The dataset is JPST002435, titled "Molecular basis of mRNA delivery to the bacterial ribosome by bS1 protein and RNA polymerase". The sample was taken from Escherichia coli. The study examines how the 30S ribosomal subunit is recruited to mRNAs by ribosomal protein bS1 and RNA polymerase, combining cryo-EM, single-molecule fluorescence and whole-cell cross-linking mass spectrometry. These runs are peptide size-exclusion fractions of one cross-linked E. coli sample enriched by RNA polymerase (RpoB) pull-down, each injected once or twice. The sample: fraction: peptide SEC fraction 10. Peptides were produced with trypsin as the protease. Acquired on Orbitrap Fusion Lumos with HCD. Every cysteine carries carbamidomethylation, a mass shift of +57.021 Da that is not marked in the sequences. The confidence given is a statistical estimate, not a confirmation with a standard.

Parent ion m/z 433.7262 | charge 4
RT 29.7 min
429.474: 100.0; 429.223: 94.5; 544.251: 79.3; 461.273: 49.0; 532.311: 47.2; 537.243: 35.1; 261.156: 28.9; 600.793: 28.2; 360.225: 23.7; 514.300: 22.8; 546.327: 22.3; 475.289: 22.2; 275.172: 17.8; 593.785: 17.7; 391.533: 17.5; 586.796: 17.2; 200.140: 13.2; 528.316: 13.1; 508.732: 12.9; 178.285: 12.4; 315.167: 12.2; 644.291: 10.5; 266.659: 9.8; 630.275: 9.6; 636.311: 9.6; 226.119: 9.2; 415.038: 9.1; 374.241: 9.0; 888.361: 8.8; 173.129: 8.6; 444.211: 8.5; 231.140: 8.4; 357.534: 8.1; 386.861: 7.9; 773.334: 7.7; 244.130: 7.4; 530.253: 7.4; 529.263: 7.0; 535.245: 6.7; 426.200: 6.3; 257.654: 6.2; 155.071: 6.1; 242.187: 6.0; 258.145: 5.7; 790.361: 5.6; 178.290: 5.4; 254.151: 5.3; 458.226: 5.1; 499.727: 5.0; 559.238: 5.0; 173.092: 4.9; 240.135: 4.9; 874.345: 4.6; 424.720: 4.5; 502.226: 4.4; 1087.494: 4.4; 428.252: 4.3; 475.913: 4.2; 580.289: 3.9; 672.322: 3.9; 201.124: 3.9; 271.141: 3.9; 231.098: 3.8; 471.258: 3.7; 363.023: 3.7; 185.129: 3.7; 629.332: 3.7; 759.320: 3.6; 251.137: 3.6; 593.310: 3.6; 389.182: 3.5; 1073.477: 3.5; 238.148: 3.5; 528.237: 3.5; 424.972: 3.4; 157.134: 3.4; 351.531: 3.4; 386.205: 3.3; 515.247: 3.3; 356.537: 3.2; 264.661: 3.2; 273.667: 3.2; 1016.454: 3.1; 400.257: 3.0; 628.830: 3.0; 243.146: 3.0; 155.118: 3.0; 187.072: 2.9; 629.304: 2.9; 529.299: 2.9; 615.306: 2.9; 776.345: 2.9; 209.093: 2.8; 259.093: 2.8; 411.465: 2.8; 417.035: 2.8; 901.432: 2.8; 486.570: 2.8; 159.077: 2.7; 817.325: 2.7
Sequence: not identified
Measured neutral mass: 1730.876 Da